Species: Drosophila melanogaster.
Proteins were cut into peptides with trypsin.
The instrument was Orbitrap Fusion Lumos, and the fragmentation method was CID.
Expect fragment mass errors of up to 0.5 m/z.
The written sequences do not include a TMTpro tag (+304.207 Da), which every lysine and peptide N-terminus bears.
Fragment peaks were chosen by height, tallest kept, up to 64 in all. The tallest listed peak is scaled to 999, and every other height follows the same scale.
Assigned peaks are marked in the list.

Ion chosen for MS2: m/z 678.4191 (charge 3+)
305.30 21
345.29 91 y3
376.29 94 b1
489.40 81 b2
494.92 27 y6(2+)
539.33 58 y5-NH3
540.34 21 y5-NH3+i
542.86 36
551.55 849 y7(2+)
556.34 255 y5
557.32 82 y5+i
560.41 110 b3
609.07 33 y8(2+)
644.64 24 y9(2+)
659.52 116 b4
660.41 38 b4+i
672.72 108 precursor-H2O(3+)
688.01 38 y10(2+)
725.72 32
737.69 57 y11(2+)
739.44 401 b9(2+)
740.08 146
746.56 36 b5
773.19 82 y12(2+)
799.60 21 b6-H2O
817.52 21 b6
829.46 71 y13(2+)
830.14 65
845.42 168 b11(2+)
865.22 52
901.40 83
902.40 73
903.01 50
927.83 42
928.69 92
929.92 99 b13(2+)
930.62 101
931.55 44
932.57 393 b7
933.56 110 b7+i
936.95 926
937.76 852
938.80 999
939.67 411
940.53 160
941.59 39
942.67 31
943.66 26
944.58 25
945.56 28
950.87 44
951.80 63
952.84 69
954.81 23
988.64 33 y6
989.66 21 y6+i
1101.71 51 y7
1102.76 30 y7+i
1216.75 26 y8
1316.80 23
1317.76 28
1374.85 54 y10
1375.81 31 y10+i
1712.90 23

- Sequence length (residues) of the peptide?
  14 residues in total.

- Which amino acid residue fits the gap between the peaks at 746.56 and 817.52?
  The peaks are 70.96 apart, matching alanine (A) with residue mass 71.04.

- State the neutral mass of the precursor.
  2032.235 Da, from (m/z − 1.00728) × 3.

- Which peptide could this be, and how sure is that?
  #1 ALAVSADLKPNGIR (prob. 0.99)

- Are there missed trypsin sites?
  Missed cleavages: none.

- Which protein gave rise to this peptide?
  Pyruvate carboxylase (Pcb, Q0E9E2), residues 1080 to 1093; it is shared, with other genes numbering 1.

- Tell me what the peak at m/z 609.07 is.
  Ion: y8(2+). m/z: 609.07. Corresponds to the last 8 residues (DLKPNGIR), charge 2+.